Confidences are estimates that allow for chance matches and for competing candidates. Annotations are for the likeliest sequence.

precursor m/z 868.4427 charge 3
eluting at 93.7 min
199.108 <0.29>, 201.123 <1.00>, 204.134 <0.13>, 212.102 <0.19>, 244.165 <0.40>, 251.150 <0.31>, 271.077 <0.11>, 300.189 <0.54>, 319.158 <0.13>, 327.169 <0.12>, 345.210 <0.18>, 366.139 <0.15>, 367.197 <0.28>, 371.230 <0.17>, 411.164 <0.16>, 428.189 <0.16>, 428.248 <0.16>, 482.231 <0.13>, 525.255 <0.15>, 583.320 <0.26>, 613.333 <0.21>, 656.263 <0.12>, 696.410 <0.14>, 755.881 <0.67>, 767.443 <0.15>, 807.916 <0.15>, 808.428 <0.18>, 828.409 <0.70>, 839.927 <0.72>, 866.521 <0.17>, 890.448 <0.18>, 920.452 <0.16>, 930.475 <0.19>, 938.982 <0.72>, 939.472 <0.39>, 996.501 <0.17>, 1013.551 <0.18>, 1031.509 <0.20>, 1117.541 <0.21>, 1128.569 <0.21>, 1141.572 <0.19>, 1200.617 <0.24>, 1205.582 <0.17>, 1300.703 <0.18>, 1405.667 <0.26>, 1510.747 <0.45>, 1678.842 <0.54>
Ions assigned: 244.165 -> y2 +PK; 345.210 -> y3 +T; 583.320 -> y5 +HT; 696.410 -> y6 +I; 767.443 -> y7 +A; 866.521 -> y8 +V; 1013.551 -> y9 +M[Oxidation]; 1128.569 -> y10 +D; 1510.747 -> y14; 755.881 -> y14++; 1678.842 -> y16 +PA; 839.927 -> y16++; 890.448 -> y17++ +T; 938.982 -> y18++ +P; 1031.509 -> y20++ +AN; 201.123 -> b2 +SI; 300.189 -> b3 +V; 371.230 -> b4 +A; 428.248 -> b5 +G; 613.333 -> b7 +NA; 996.501 -> y9-NH3; 930.475 -> y18-NH3++; 199.108 -> int PT; 212.102 -> int NP; 251.150 -> int IH; 367.197 -> int PTPA
Best candidate: SIVAGNANPTPAPDGLDM[Oxidation]VAIHTTPK
Certainty: 99%
Theoretical neutral mass: 2602.3061 Da | Error: +0.1 ppm | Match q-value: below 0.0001 | Observed mass: 2602.306 Da | Order not shown by the fragments: S1-I2, P11-A12, P13-L16, H22-T23, P25-K26

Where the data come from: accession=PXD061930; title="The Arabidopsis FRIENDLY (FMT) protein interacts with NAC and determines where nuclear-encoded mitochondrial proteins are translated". The sample was sourced from Arabidopsis thaliana. Sample conditions: material: seedlings; time: 8 days growth, 6 h biotin labelling; medium: liquid medium; extract: streptavidin-purified biotinylated proteins, on-bead trypsin digest. The peptides come from proteins digested with trypsin. Recorded on Q Exactive Plus.